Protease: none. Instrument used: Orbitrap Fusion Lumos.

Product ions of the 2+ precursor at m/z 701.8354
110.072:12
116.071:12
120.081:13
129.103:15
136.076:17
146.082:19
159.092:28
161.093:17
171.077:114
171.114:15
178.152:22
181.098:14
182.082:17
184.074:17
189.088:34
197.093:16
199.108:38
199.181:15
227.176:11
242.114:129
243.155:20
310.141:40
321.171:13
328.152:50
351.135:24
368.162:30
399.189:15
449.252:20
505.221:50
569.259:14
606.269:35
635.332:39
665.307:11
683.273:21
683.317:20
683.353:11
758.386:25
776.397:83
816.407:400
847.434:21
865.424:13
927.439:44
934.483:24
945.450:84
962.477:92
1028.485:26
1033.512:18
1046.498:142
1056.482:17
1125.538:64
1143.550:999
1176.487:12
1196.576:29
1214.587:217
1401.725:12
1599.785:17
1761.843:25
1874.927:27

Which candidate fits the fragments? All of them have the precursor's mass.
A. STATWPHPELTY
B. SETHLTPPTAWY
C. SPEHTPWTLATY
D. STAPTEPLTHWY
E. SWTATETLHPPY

D fits best. Matched b and y ions by option: 4 for A, 2 for B, 1 for C, 10 for D and 2 for E.

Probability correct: 99%
Peak labels: 110.07 is immonium H; 136.08 is immonium Y; 159.09 is immonium W; 161.09 is a(2); 171.08 is b(2)-H2O; 171.11 is int PT-CO; 181.10 is int PT-H2O; 182.08 is y(1); 189.09 is b(2); 199.11 is int PT; 242.11 is b(3)-H2O; 310.14 is int PTE-H2O; 328.15 is int PTE; 368.16 is y(2); 399.19 is int APTE; 449.25 is int PLTH; 505.22 is y(3); 569.26 is b(6)-H2O; 606.27 is y(4); 635.33 is int PLTHW; 816.41 is y(6); 927.44 is y(7)-H2O; 945.45 is y(7); 1028.49 is y(8)-H2O; 1046.50 is y(8); 1125.54 is y(9)-H2O; 1143.55 is y(9); 1196.58 is y(10)-H2O; 1214.59 is y(10)